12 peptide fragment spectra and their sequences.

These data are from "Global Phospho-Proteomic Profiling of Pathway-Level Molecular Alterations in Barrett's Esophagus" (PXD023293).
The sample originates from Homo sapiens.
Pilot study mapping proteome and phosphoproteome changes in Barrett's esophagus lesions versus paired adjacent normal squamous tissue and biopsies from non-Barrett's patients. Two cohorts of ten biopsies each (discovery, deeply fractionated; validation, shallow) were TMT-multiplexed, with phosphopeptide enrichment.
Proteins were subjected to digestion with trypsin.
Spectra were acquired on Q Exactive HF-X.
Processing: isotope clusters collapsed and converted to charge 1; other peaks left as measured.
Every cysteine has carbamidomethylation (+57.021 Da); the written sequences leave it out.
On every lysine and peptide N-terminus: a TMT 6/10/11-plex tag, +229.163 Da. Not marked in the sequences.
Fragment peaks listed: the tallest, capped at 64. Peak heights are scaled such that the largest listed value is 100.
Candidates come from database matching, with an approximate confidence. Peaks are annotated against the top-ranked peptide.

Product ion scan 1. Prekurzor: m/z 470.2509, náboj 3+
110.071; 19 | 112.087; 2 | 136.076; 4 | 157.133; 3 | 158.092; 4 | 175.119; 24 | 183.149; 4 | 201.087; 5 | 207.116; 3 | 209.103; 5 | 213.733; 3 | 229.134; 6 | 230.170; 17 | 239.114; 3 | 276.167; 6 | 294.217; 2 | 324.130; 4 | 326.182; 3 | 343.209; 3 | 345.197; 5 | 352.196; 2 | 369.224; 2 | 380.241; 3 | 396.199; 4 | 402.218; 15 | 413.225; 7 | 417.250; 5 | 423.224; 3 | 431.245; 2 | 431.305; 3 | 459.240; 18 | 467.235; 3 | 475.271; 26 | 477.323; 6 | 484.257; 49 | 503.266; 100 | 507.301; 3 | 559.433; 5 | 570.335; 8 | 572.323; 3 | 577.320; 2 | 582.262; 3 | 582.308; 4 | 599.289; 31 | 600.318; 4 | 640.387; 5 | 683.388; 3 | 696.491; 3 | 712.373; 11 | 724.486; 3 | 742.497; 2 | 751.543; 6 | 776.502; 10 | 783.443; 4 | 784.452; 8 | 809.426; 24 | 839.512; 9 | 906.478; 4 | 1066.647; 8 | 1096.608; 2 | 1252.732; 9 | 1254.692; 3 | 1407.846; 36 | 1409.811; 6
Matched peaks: {"175.119": "y1 +R", "276.167": "y2 +T", "413.225": "y3 +H", "207.116": "y3^2", "484.257": "y4 +A", "599.289": "y5 +D", "712.373": "y6 +I", "809.426": "y7 +P", "906.478": "y8 +P", "345.197": "b1 +D", "402.218": "b2 +G", "503.266": "b3 +T", "600.318": "b4 +P", "158.092": "y1-NH3", "396.199": "y3-NH3", "467.235": "y4-NH3", "582.262": "y5-NH3", "582.308": "b4-H2O", "475.271": "a3", "572.323": "a4", "209.103": "internal AH", "239.114": "internal HT", "324.130": "internal DAH", "423.224": "internal PPID", "110.071": "immonium H", "112.087": "immonium R-NH3", "230.170": "cleaved tag"}
Peptide call: DGTPPIDAHTR [99%]
Protein match: Transforming growth factor-beta-induced protein ig-h3 (TGFBI, Q15582)
Protein positions: 422-432
Order not shown by the fragments: none

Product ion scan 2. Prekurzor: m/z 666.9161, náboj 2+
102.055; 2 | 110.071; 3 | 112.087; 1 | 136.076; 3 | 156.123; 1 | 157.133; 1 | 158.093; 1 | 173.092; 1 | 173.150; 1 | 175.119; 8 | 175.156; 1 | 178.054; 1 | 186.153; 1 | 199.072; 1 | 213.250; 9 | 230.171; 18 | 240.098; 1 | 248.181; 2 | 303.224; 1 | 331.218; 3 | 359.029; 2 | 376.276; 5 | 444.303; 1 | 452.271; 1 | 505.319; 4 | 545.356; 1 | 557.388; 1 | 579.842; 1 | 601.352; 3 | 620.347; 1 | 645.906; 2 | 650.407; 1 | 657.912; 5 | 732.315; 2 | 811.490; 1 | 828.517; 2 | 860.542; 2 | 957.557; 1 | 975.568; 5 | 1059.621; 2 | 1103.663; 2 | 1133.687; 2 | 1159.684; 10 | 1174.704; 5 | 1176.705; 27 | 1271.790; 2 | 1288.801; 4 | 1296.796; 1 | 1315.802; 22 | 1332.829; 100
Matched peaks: {"376.276": "y1 +K", "505.319": "y2 +E", "620.347": "y3 +D", "331.218": "b1 +T", "444.303": "b2 +L", "557.388": "b3 +L", "828.517": "b5 +RD", "957.557": "b6 +E", "811.490": "b5-NH3", "303.224": "a1", "657.912": "p-H2O^2", "1332.829": "p", "102.055": "immonium E", "112.087": "immonium R-NH3", "230.171": "cleaved tag"}
Peptide call: TLLRDEK [90%]
Protein match: Talin-1 (TLN1, Q9Y490)
Protein positions: 150-156
Order not shown by the fragments: none

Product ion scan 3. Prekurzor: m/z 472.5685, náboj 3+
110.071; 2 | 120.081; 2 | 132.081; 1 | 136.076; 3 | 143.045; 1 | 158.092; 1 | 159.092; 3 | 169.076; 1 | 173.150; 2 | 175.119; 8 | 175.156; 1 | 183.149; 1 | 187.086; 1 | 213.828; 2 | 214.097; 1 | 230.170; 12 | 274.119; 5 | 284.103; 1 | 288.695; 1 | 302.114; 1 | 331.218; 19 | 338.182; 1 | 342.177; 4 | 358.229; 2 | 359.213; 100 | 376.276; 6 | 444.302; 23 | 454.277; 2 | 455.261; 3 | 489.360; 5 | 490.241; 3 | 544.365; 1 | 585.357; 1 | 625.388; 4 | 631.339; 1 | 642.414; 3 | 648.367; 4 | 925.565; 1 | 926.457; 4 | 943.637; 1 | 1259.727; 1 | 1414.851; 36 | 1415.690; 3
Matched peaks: {"175.119": "y1 +R", "490.241": "y3 +WE", "648.367": "b3 +RFD", "926.457": "b5 +YD", "158.092": "y1-NH3", "631.339": "b3-NH3", "1415.690": "p", "120.081": "immonium F", "136.076": "immonium Y", "159.092": "immonium W", "230.170": "cleaved tag"}
Peptide call: RFDYDWER [90%]
Order not shown by the fragments: R1-D3, Y4-D5, W6-E7

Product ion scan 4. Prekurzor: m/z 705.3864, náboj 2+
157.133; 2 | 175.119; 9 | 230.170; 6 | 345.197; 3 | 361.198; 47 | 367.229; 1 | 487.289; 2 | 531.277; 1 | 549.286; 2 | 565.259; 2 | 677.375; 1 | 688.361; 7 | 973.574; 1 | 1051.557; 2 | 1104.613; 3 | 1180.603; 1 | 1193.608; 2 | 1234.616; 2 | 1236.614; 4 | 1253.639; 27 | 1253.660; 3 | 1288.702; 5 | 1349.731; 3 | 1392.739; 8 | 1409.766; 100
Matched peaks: {"175.119": "y1 +R", "565.259": "y4 +QMM", "1051.557": "y6 +KE", "973.574": "b4", "487.289": "b4^2", "1104.613": "b5 +M", "1409.766": "p", "230.170": "cleaved tag"}
Peptide call: EKEQMMR [90%]
Protein match: Ezrin (EZR, P15311)
Protein positions: 336-342
Order not shown by the fragments: K2-E3

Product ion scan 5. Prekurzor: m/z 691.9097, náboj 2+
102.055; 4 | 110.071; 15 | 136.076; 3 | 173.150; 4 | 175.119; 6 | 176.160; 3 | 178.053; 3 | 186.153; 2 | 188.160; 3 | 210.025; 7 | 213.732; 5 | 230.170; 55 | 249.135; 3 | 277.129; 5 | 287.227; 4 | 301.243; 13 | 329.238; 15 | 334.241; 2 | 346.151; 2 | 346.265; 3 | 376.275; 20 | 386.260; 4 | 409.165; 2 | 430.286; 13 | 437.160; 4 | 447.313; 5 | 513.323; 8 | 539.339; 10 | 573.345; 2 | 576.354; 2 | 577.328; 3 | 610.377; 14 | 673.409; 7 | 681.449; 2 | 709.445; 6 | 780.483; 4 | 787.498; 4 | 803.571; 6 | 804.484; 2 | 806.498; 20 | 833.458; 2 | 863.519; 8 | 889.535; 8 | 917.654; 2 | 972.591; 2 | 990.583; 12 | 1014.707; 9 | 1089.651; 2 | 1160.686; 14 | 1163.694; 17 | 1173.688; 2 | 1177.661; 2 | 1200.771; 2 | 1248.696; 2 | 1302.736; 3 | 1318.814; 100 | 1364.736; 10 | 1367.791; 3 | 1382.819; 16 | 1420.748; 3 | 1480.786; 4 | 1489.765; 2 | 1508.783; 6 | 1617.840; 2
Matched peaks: {"376.275": "y1 +K", "539.339": "y2 +Y", "610.377": "y3 +A", "709.445": "y4 +V", "806.498": "y5 +P", "329.238": "b1 +V", "430.286": "b2 +T", "577.328": "b3 +M[Oxidation]", "889.535": "y6-CH4SO", "990.583": "y7-CH4SO", "513.323": "b3-CH4SO", "780.483": "b6-CH4SO", "301.243": "a1", "1382.819": "p", "136.076": "immonium Y", "230.170": "cleaved tag"}
Peptide call: VTM[Oxidation]PVAYK [99%]
Protein match: Protein-glutamine gamma-glutamyltransferase K (TGM1, P22735)
Protein positions: 646-653
Order not shown by the fragments: none

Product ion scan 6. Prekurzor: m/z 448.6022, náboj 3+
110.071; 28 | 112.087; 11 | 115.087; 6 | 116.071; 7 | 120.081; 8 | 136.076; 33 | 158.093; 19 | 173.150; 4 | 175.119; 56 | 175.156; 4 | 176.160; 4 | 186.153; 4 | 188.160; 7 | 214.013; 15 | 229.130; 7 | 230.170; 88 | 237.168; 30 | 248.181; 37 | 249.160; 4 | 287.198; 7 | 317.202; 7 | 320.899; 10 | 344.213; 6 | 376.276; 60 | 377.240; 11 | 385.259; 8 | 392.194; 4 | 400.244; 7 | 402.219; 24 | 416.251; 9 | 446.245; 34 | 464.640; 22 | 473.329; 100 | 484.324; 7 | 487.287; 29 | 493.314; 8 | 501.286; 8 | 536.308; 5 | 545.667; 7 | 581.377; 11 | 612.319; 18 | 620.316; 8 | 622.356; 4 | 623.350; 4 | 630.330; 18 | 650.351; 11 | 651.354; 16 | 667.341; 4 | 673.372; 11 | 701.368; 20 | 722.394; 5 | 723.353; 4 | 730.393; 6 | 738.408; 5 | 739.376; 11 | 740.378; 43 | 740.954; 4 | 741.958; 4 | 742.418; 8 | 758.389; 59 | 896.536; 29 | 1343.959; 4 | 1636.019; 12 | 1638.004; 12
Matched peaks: {"376.276": "y1 +K", "473.329": "y2 +P", "237.168": "y2^2", "317.202": "b1 +S", "446.245": "b2 +E", "630.330": "b4 +PS", "701.368": "b5 +A", "758.389": "b6 +G", "612.319": "b4-H2O", "740.378": "b6-H2O", "673.372": "a5", "730.393": "a6", "230.170": "cleaved tag"}
Peptide call: SEPSAGIPK [99%]
Protein match: Protein PRRC2C (PRRC2C, Q9Y520)
Protein positions: 940-948
Order not shown by the fragments: P3-S4

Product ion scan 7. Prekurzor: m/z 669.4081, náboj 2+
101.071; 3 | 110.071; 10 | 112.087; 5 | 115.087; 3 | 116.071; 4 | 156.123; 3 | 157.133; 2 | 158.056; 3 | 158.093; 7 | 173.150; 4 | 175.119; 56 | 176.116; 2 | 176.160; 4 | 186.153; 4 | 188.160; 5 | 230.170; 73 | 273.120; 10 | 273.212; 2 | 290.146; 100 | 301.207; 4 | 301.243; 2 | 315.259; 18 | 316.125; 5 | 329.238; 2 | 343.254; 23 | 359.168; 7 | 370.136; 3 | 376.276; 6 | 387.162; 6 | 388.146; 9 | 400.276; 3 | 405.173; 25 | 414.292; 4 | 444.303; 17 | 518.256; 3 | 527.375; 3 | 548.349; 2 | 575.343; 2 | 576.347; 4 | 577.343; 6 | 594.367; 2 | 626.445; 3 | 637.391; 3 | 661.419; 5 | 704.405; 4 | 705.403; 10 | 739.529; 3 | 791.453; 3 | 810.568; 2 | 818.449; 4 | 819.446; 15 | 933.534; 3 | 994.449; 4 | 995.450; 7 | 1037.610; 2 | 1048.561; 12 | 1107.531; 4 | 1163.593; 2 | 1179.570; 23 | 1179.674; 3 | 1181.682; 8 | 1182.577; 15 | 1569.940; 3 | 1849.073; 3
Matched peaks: {"175.119": "y1 +R", "1037.610": "y9", "301.207": "b1 +A", "414.292": "b2 +L", "527.375": "b3 +I", "626.445": "b4 +V", "739.529": "b5 +L", "810.568": "b6 +A", "158.093": "y1-NH3", "273.212": "a1", "110.071": "immonium H", "112.087": "immonium R-NH3", "230.170": "cleaved tag"}
Peptide call: ALIVLAHSER [99%]
Protein match: NAD(P)H dehydrogenase [quinone] 1 (NQO1, P15559)
Protein positions: 6-15
Order not shown by the fragments: H7-E9

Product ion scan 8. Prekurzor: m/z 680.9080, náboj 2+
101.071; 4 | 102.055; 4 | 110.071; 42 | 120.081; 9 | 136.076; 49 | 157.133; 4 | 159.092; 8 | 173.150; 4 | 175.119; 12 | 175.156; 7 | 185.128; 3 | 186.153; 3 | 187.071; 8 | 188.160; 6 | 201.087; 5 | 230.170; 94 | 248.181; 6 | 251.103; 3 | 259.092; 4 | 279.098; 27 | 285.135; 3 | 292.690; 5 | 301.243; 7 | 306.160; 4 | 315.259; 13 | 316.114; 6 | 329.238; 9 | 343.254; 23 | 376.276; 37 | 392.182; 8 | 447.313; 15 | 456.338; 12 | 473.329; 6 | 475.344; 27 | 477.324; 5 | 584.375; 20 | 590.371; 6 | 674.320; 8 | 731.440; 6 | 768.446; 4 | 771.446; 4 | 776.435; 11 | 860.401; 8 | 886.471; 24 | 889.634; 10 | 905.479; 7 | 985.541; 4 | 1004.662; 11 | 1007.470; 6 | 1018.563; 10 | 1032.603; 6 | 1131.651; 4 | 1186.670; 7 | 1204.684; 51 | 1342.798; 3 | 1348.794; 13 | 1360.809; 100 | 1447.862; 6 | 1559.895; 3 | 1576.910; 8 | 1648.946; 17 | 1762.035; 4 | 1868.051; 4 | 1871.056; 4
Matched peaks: {"376.276": "y1 +K", "475.344": "y2 +V", "590.371": "y3 +D", "776.435": "y5 +GE", "905.479": "y6 +E", "1018.563": "y7 +L", "343.254": "b1 +L", "456.338": "b2 +L", "771.446": "b5 +EGE", "886.471": "b6 +D", "985.541": "b7 +V", "315.259": "a1", "1360.809": "p", "316.114": "internal EGE", "102.055": "immonium E", "230.170": "cleaved tag"}
Peptide call: LLEGEDVK [99%]
Protein match: Keratin, type I cytoskeletal 20 (KRT20, P35900)
Protein positions: 373-380
Order not shown by the fragments: G4-E5

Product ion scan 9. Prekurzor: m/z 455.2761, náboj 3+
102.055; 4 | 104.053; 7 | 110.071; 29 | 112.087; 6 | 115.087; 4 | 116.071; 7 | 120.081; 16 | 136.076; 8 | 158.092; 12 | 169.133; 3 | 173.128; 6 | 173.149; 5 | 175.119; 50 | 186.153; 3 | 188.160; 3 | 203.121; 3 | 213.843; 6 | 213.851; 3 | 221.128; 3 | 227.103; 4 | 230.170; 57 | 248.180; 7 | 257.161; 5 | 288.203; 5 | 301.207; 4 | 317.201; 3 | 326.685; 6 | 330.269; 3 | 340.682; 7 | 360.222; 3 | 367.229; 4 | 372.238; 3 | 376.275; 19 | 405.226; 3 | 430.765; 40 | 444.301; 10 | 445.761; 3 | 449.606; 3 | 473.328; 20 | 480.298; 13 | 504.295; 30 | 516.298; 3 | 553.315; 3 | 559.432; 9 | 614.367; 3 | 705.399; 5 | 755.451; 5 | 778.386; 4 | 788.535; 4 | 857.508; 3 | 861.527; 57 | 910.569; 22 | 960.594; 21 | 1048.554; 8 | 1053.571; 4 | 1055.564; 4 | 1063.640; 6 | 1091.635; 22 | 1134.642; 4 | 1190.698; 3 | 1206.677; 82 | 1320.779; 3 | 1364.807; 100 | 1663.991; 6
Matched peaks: {"175.119": "y1 +R", "405.226": "y3 +MV", "203.121": "y3^2", "504.295": "y4 +V", "430.765": "b4^2", "480.298": "b5^2 +V", "158.092": "y1-NH3", "257.161": "y2-NH3", "559.432": "a1", "449.606": "p-NH3^3", "104.053": "immonium M", "112.087": "immonium R-NH3", "230.170": "cleaved tag"}
Peptide call: KGTDVMVR [85%]
Protein match: General transcription factor 3C polypeptide 1 (GTF3C1, Q12789)
Protein positions: 324-331
Order not shown by the fragments: K1-D4, M6-V7

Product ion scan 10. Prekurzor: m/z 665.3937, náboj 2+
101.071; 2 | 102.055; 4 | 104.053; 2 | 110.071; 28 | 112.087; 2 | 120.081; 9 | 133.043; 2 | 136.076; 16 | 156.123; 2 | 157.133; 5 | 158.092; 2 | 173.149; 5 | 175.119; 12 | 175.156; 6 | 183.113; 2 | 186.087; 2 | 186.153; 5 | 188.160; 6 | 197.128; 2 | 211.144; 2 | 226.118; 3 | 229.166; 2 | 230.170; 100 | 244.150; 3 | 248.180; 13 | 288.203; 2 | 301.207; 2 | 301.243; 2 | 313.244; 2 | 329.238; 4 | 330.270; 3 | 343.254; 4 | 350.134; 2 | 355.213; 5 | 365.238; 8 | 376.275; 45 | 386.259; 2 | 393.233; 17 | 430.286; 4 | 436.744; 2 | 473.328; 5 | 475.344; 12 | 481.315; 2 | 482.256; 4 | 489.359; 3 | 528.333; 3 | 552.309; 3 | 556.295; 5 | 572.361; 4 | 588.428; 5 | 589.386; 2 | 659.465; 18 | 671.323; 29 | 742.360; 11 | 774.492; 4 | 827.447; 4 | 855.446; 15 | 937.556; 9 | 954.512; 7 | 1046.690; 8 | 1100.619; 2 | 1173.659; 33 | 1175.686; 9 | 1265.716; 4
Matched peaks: {"376.275": "y1 +K", "475.344": "y2 +V", "588.428": "y3 +L", "659.465": "y4 +A", "774.492": "y5 +D", "937.556": "y6 +Y", "393.233": "b1 +Y", "556.295": "b2 +Y", "671.323": "b3 +D", "742.360": "b4 +A", "855.446": "b5 +L", "954.512": "b6 +V", "365.238": "a1", "827.447": "a5", "350.134": "internal YDA", "136.076": "immonium Y", "230.170": "cleaved tag"}
Peptide call: YYDALVK [99%]
Protein match: Ras GTPase-activating-like protein IQGAP2 (IQGAP2, Q13576)
Protein positions: 579-585
Order not shown by the fragments: none

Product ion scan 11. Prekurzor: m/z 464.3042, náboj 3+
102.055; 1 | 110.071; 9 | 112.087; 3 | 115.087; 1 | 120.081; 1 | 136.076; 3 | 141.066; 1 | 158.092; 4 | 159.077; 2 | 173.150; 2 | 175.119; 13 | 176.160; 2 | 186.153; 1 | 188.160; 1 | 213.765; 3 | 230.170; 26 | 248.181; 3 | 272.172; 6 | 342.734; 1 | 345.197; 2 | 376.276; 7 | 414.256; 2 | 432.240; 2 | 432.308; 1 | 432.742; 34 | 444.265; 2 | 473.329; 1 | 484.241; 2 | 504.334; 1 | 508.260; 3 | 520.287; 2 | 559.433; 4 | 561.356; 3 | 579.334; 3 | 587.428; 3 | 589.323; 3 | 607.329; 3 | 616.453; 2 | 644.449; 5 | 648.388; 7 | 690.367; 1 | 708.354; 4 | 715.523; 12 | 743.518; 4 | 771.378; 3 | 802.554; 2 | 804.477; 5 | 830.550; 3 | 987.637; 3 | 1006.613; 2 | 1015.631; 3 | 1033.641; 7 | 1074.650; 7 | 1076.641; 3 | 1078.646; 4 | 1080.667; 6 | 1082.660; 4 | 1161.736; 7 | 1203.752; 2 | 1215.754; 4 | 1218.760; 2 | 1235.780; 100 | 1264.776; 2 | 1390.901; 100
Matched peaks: {"376.276": "y1 +K", "504.334": "y2 +Q", "561.356": "y3 +G", "648.388": "y4 +S", "804.477": "y6 +GV", "587.428": "b1 +K", "644.449": "b2 +G", "743.518": "b3 +V", "830.550": "b4 +S", "1015.631": "b6 +GQ", "559.433": "a1", "616.453": "a2", "715.523": "a3", "802.554": "a4", "987.637": "a6", "1390.901": "p", "230.170": "cleaved tag"}
Peptide call: KGVSGQK [90%]
Protein match: Ubiquitin-associated protein 2-like (UBAP2L, Q14157)
Protein positions: 103-109
Order not shown by the fragments: none

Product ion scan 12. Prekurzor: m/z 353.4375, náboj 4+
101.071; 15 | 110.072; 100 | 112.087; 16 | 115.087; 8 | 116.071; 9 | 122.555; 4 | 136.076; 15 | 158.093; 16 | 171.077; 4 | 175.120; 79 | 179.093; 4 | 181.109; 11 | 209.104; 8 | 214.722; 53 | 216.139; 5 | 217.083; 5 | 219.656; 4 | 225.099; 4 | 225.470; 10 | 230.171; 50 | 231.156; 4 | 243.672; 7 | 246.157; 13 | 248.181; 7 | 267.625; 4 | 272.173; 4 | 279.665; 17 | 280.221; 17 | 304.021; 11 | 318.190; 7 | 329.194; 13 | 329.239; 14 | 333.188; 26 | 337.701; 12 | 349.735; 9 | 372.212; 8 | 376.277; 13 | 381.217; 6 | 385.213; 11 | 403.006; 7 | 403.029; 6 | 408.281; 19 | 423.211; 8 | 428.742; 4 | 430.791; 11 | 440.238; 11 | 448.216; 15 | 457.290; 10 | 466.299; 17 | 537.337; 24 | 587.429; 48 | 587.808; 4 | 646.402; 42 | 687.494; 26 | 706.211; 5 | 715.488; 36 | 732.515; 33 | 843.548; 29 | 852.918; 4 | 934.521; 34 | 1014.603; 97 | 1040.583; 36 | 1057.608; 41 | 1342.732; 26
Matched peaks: {"175.120": "y1 +R", "246.157": "y2 +A", "333.188": "y3 +S", "448.216": "y4 +D", "329.239": "b1 +V", "466.299": "b2 +H", "537.337": "b3 +A", "337.701": "b4^2 +H", "225.470": "b4^3", "381.217": "b5^2 +S", "158.093": "y1-NH3", "372.212": "b5-H2O^2", "110.072": "immonium H", "112.087": "immonium R-NH3", "230.171": "cleaved tag"}
Peptide call: VHAHSTTDSAR [99%]
Protein match: G-protein coupled receptor 39 (GPR39, O43194)
Protein positions: 376-386
Order not shown by the fragments: none